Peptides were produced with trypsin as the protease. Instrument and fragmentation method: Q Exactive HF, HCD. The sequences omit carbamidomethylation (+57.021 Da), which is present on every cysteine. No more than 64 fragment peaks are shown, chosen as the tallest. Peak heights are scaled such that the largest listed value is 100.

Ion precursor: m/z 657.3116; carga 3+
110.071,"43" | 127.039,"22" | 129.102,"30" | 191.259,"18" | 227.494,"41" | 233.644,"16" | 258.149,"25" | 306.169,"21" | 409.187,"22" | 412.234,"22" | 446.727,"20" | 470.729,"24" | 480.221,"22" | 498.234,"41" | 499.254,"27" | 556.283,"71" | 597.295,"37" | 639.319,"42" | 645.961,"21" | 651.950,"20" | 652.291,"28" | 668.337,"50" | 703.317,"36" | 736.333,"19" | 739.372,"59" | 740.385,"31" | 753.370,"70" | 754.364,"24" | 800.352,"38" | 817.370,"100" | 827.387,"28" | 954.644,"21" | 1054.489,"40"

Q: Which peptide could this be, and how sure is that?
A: ASTHTVAASGGGGVNM[Oxidation]GSHQK, 99%

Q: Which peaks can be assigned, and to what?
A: imm H = 110.071, y1-H2O = 129.102, y2-NH3 = 258.149, y7++ = 409.187, y3 = 412.234, b11++ = 470.729, b5-H2O = 480.221, b5 = 498.234, y4 = 499.254, y5 = 556.283, b6 = 597.295, y6-CH4SO = 639.319, b7 = 668.337, y6 = 703.317, b17++ = 736.333, b8 = 739.372, y7 = 817.370, b13 = 1054.489

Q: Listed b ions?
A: b5, b6, b7, b8, b11, b13 and b17.

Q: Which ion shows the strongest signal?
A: m/z 817.370 represents y7, namely the last 7 residues (NMGSHQK), charge 1+.

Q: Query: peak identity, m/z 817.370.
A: That peak, m/z 817.370, is y7: the last 7 residues (NMGSHQK), charge 1+.

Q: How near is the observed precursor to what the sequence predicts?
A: The error is +2.9 ppm relative to the theoretical m/z of 657.3097.